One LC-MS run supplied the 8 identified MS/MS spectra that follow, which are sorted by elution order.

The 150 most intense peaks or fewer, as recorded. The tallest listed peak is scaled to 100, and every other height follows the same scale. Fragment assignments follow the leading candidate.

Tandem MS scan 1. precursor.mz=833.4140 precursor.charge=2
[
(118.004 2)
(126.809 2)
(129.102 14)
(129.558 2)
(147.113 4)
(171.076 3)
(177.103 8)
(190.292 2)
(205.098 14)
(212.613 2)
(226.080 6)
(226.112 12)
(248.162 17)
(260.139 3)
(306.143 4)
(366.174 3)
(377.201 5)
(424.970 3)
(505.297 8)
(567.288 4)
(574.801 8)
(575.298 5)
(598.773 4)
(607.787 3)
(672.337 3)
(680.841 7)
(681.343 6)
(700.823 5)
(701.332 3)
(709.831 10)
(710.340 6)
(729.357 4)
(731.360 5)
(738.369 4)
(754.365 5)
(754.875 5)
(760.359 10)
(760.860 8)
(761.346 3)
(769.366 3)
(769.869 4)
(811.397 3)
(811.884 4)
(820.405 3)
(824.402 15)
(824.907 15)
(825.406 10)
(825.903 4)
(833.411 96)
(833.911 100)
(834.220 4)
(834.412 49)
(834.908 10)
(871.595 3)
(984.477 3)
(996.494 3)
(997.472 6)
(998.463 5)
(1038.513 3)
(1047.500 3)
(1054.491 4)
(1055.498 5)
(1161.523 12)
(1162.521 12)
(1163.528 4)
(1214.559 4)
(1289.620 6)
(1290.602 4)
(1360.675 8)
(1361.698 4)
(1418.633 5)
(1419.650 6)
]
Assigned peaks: 147.113: y1, 248.162: y2, 377.201: y3, 505.297: y4, 574.801: y10^2, 1360.675: y12, 680.841: y12^2, 205.098: b2, 306.143: b3, 731.360: b7, 366.174: b7^2, 1161.523: b11, 1289.620: b12, 1418.633: b13, 709.831: b13^2, 760.359: b14^2, 129.102: y1-H2O, 672.337: y12-NH3^2, 700.823: b13-H2O^2, 177.103: a2, 824.402: precursor-H2O^2, 833.411: precursor^2, 575.298: y10^2 iso1, 681.343: y12^2 iso1, 760.860: b14^2 iso1, 824.907: precursor-H2O^2 iso1, 825.406: precursor-H2O^2 iso2, 825.903: precursor-H2O^2 iso3, 833.911: precursor^2 iso1, 834.412: precursor^2 iso2, 834.908: precursor^2 iso3, 1162.521: b11 iso1, 1163.528: b11 iso2
Peptide call: GFTPDGRDLSDKETK
P(correct): 99%
Other contenders: -
Calculated mass: 1664.8006 Da
Precursor error: +7.7 ppm
Share of listed intensity explained: 76%
Order not fixed by the main ion series: G1-F2, P4-D5, G6-R7, D8-D11

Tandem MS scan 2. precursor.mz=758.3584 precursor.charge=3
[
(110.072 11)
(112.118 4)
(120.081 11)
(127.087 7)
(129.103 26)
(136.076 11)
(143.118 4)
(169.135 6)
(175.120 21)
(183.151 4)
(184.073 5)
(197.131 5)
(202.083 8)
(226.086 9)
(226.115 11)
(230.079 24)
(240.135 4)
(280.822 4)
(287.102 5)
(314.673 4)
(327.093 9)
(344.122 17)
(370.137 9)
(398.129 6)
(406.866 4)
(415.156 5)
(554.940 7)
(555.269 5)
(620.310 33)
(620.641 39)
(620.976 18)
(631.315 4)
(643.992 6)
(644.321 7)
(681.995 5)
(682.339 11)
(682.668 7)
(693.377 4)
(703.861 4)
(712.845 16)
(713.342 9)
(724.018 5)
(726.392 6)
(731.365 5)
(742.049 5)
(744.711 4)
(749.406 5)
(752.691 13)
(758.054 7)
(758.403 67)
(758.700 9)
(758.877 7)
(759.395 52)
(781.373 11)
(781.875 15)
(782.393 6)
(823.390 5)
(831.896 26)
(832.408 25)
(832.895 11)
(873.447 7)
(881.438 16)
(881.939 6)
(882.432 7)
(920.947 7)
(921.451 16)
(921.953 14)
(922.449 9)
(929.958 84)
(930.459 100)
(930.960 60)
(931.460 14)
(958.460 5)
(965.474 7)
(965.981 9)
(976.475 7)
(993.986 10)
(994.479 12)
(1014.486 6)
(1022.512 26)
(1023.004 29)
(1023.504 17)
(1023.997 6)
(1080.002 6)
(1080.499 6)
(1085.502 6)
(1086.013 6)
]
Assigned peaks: 175.120: y1, 631.315: y9^2, 712.845: y10^2, 781.373: y11^2, 831.896: y12^2, 881.438: y13^2, 929.958: y14^2, 965.474: y15^2, 993.986: y16^2, 1022.512: y17^2, 1080.002: y18^2, 230.079: b2, 287.102: b3, 344.122: b4, 415.156: b5, 823.390: y12-NH3^2, 920.947: y14-H2O^2, 921.451: y14-NH3^2, 327.093: b4-NH3, 398.129: b5-NH3, 202.083: a2, 752.691: precursor-NH3^3, 169.135: internal-PV-CO, 197.131: internal-PV, 110.072: imm(H), 136.076: imm(Y), 713.342: y10^2 iso1, 781.875: y11^2 iso1, 881.939: y13^2 iso1, 921.953: y14-NH3^2 iso1, 922.449: y14-NH3^2 iso2, 930.459: y14^2 iso1, 930.960: y14^2 iso2, 931.460: y14^2 iso3, 965.981: y15^2 iso1, 994.479: y16^2 iso1, 1080.499: y18^2 iso1
Peptide call: NDGGAPVTHYNIEC(+57.02)LRWDR
P(correct): 99%
Other contenders: -
Calculated mass: 2272.0443 Da
Precursor error: +4.0 ppm
Share of listed intensity explained: 53%
Order not fixed by the main ion series: N11-D18

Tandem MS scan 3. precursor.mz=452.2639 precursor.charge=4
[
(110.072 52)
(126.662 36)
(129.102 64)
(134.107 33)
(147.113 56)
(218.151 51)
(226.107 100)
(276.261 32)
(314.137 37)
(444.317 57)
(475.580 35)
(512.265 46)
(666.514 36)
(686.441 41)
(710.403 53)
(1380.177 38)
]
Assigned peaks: 147.113: y1, 218.151: y2, 444.317: y4, 686.441: y6, 710.403: b6, 512.265: b9^2, 129.102: y1-H2O, 314.137: internal-PDT, 110.072: imm(H)
Peptide call: KTIHVMPDTPEILLAK
P(correct): 90%
Other contenders: -
Calculated mass: 1805.0121 Da
Precursor error: +8.0 ppm
Share of listed intensity explained: 59%
Order not fixed by the main ion series: K1-M6, P7-T9, E11-I12

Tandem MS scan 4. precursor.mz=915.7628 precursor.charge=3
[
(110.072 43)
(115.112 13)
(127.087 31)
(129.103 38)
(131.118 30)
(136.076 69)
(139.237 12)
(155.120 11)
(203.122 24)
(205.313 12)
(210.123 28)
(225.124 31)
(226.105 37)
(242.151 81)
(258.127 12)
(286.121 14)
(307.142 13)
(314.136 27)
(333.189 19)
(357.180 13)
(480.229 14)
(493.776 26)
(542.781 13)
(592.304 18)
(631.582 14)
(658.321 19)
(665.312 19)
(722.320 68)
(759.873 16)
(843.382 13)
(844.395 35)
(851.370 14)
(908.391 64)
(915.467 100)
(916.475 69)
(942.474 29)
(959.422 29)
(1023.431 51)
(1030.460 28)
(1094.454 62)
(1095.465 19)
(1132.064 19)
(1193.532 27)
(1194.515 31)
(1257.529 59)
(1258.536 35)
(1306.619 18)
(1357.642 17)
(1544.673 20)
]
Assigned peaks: 333.189: y3, 480.229: y4, 665.312: y6, 722.320: y7, 851.370: y8, 908.391: y9, 1023.431: y10, 1094.454: y11, 1257.529: y12, 1544.673: y15, 242.151: b2, 844.395: y9-CH4SO, 959.422: y10-CH4SO, 1030.460: y11-CH4SO, 1193.532: y12-CH4SO, 225.124: b2-NH3, 1357.642: b13-H2O, 314.136: internal-PDT, 136.076: imm(Y), 1095.465: y11 iso1, 1258.536: y12 iso1
Peptide call: LQPDTPYSVTVSSIYADGEGGQM(+15.99)TGR
P(correct): 90%
Other contenders: -
Calculated mass: 2744.2599 Da
Precursor error: +2.4 ppm
Share of listed intensity explained: 52%
Order not fixed by the main ion series: L1-Q2, P3-V11, S12-I14, G21-Q22, T24-R26

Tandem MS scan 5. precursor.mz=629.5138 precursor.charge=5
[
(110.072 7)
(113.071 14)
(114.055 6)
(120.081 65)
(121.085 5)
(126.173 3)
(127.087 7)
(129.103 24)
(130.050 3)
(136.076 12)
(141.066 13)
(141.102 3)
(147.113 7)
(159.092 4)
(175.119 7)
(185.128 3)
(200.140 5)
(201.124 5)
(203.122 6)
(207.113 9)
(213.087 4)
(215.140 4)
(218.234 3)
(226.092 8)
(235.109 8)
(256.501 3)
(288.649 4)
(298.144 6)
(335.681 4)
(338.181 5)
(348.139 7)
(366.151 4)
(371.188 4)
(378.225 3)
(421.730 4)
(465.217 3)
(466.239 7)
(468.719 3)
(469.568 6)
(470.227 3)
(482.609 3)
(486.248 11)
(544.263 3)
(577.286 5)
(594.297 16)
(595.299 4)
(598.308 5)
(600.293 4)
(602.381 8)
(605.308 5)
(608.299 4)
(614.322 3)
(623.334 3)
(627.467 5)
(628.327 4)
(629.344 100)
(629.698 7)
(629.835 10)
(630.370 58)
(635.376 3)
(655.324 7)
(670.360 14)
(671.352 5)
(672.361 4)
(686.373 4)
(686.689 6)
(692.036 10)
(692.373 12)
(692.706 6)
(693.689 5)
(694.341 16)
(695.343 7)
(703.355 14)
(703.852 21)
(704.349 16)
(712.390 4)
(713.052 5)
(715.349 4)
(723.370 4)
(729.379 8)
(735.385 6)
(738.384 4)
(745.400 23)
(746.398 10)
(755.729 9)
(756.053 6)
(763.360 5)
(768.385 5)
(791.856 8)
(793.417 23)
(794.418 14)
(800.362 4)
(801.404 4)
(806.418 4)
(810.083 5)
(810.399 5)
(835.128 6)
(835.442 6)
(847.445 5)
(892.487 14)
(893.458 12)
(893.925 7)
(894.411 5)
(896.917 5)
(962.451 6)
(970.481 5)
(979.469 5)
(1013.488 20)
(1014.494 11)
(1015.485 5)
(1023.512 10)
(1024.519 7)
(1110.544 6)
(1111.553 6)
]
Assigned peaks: 175.119: y1, 338.181: y2, 466.239: y3, 594.297: y4, 847.445: y7, 962.451: y8, 800.362: y13^2, 745.400: b6, 421.730: b7^2, 723.370: b13^2, 1015.485: y9-H2O, 791.856: y13-NH3^2, 671.352: b12-NH3^2, 200.140: a2, 110.072: imm(H), 120.081: imm(F), 136.076: imm(Y), 159.092: imm(W), 121.085: imm(F) iso1, 595.299: y4 iso1, 746.398: b6 iso1
Peptide call: NIRVFDPTTNSLSVQWDHADGPVQQYR
P(correct): 90%
Other contenders: -
Calculated mass: 3142.5221 Da
Precursor error: +3.4 ppm
Share of listed intensity explained: 21%
Order not fixed by the main ion series: N1-D6, T8-S13, Q15-A19, G21-V23

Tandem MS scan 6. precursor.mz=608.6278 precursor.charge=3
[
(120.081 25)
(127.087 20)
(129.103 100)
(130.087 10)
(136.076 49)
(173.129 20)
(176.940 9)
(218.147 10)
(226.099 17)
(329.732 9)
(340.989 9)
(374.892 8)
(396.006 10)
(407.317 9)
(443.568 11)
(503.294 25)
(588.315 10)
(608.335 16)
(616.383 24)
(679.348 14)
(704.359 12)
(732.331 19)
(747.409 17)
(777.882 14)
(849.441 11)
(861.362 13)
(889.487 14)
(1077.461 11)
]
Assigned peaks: 503.294: y4, 616.383: y5, 747.409: y6, 732.331: b6, 861.362: b7, 1077.461: b9, 120.081: imm(F)
Peptide call: (+42.01)-SDRSPFETDMLTLNR
P(correct): 90%
Other contenders: -
Calculated mass: 1822.8520 Da
Precursor error: +5.3 ppm
Share of listed intensity explained: 26%
Order not fixed by the main ion series: S1-F6, T8-D9, T12-R15

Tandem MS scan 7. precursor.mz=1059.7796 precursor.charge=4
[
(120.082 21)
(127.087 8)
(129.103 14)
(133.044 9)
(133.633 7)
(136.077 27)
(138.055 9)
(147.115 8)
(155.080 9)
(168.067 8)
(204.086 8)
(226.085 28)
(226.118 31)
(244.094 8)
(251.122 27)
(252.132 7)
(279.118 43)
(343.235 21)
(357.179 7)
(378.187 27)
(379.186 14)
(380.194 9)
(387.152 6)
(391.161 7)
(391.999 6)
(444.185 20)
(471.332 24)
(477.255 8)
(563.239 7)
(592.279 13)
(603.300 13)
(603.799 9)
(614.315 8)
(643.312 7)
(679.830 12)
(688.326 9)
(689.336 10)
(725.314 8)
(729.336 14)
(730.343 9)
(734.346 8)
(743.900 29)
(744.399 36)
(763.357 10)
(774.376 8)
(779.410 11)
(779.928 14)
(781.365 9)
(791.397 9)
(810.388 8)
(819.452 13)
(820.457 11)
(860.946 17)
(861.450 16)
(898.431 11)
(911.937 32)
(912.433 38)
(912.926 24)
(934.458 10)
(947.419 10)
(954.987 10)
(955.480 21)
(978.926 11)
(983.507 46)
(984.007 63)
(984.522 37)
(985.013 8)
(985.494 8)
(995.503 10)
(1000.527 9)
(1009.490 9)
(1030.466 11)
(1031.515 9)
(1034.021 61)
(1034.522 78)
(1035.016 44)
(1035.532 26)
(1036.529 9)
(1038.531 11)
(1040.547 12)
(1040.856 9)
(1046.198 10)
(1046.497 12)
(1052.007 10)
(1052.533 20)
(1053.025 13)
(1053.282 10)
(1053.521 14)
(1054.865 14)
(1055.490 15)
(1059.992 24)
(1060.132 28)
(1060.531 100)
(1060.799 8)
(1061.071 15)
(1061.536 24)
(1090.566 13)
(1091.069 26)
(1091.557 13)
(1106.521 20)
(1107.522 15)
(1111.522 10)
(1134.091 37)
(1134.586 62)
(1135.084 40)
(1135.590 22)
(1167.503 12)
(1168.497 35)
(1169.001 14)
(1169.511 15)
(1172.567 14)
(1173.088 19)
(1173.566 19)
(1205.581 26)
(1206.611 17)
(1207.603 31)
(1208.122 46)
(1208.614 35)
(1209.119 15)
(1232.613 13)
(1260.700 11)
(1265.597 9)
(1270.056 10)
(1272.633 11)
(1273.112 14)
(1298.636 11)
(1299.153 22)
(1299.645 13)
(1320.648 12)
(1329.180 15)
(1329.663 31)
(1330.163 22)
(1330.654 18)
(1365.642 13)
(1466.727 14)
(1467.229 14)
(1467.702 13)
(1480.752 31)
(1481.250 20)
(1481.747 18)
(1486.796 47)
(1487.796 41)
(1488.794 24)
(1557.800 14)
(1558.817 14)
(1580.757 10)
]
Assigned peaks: 147.115: y1, 343.235: y3, 471.332: y4, 1260.700: y11, 1486.796: y13, 743.900: y13^2, 1557.800: y14, 779.410: y14^2, 860.946: y15^2, 954.987: y17^2, 983.507: y18^2, 1034.021: y19^2, 1090.566: y20^2, 1134.091: y21^2, 1207.603: y22^2, 1329.180: y24^2, 279.118: b2, 378.187: b3, 477.255: b4, 592.279: b5, 819.452: b7, 934.458: b8, 1106.521: b10, 1205.581: b11, 603.300: b11^2, 1365.642: b12, 911.937: b16^2, 1298.636: b35^3, 129.103: y1-H2O, 1320.648: y24-NH3^2, 725.314: b13-NH3^2, 781.365: b14-H2O^2, 251.122: a2, 226.085: internal-NE-H2O, 244.094: internal-NE, 357.179: internal-LNE, 387.152: internal-VDGD, 391.161: internal-NEF, 120.082: imm(F), 133.044: imm(C(cam)), 136.077: imm(Y), 603.799: b11^2 iso1, 744.399: y13^2 iso1, 820.457: b7 iso1, 861.450: y15^2 iso1, 912.433: b16^2 iso1, 955.480: y17^2 iso1, 984.007: y18^2 iso1, 1034.522: y19^2 iso1, 1035.016: y19^2 iso2, 1091.069: y20^2 iso1, 1107.522: b10 iso1, 1134.586: y21^2 iso1, 1135.084: y21^2 iso2, 1135.590: y21^2 iso3, 1487.796: y13 iso1, 1488.794: y13 iso2
Peptide call: MFVVDKVDGDVC(+57.02)TLNEFSITGSTYAPEGEVFKNDKPVK
P(correct): 99%
Other contenders: -
Calculated mass: 4235.0443 Da
Precursor error: +10.6 ppm
Share of listed intensity explained: 50%
Order not fixed by the main ion series: M1-F2, K6-V7, G9-D10, T13-L14, N15-E16, S22-T23, P26-E27, G28-D34, P36-V37

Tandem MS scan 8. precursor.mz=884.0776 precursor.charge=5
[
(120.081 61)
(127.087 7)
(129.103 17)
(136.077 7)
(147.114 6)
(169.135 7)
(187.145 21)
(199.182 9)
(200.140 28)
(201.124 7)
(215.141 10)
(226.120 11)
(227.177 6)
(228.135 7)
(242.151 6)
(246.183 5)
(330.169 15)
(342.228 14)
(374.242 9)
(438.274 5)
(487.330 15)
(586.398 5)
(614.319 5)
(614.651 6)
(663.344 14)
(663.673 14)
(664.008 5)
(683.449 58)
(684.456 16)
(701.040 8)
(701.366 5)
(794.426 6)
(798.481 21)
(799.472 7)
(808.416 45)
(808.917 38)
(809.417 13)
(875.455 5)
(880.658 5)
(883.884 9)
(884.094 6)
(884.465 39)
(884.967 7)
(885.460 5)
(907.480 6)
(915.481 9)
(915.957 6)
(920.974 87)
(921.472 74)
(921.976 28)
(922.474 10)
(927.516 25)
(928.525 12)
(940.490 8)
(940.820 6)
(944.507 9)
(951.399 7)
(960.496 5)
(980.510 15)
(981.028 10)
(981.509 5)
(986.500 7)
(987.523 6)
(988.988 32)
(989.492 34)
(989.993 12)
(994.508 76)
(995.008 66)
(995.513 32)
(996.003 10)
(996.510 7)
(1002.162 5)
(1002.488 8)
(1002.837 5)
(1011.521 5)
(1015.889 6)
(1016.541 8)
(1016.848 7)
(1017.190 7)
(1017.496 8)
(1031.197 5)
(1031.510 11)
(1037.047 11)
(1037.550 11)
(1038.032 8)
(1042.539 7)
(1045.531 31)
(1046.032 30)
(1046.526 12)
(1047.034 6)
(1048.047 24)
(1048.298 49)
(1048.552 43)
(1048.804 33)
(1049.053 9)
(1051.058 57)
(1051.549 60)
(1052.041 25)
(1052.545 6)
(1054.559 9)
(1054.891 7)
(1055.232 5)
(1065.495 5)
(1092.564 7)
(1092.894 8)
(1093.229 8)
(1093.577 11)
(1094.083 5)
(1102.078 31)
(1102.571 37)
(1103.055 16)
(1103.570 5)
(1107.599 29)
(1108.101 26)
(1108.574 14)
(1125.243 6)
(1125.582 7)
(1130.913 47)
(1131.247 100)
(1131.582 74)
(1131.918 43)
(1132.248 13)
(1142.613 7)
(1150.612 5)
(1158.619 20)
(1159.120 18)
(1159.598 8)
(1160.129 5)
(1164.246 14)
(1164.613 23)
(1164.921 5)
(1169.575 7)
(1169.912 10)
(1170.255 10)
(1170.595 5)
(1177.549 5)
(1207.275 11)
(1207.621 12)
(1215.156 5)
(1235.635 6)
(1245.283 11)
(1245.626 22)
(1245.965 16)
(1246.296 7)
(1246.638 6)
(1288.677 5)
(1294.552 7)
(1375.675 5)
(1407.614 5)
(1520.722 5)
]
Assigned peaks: 147.114: y1, 246.183: y2, 374.242: y3, 487.330: y4, 586.398: y5, 683.449: y6, 342.228: y6^2, 798.481: y7, 927.516: y8, 988.988: y17^2, 1045.531: y18^2, 1102.078: y19^2, 1158.619: y20^2, 1215.156: y21^2, 1288.677: y22^2, 228.135: b2, 960.496: b9, 808.416: b15^2, 920.974: b17^2, 614.319: b17^3, 994.508: b18^2, 663.344: b18^3, 1051.058: b19^2, 701.040: b19^3, 1107.599: b20^2, 1015.889: b27^3, 1092.564: b29^3, 1130.913: b30^3, 1245.283: b33^3, 129.103: y1-H2O, 1042.539: b19-NH3^2, 200.140: a2, 880.658: precursor-NH3^5, 199.182: internal-LI-CO, 226.120: internal-PQ, 227.177: internal-LI, 242.151: internal-LQ, 438.274: internal-PVLQ, 120.081: imm(F), 614.651: b17^3 iso1, 663.673: b18^3 iso1, 664.008: b18^3 iso2, 684.456: y6 iso1, 808.917: b15^2 iso1, 809.417: b15^2 iso2, 921.472: b17^2 iso1, 921.976: b17^2 iso2, 922.474: b17^2 iso3, 928.525: y8 iso1, 989.492: y17^2 iso1, 989.993: y17^2 iso2, 995.008: b18^2 iso1, 995.513: b18^2 iso2, 1046.032: y18^2 iso1, 1046.526: y18^2 iso2, 1047.034: y18^2 iso3, 1092.894: b29^3 iso1, 1093.229: b29^3 iso2, 1102.571: y19^2 iso1, 1108.101: b20^2 iso1, 1131.247: b30^3 iso1, 1131.582: b30^3 iso2, 1131.918: b30^3 iso3, 1159.120: y20^2 iso1, 1245.626: b33^3 iso1, 1245.965: b33^3 iso2, 1246.296: b33^3 iso3
Peptide call: NIFTRPSGSRIEEGAPQFLILLFSRQSDDDVEDPVLQVK
P(correct): 90%
Other contenders: -
Calculated mass: 4415.2761 Da
Precursor error: +17.1 ppm
Share of listed intensity explained: 65%
Order not fixed by the main ion series: N1-I2, F3-S9, R10-A15, P16-Q17, F23-S27

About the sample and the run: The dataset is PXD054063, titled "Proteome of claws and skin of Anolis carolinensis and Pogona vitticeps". Organisms in this study: Anolis carolinensis and Pogona vitticeps. The study tests whether genes linked to claws (hair keratin homologs and epidermal differentiation complex genes EDYM1 and EDCCs) are expressed as proteins in lizard claws. Claws or claw-bearing toes and skin of the green anole and bearded dragon were compared by shotgun proteomics. Conditions of this sample: material: back skin. Protein digestion was performed with trypsin. Acquisition: HCD on Orbitrap Exploris 480.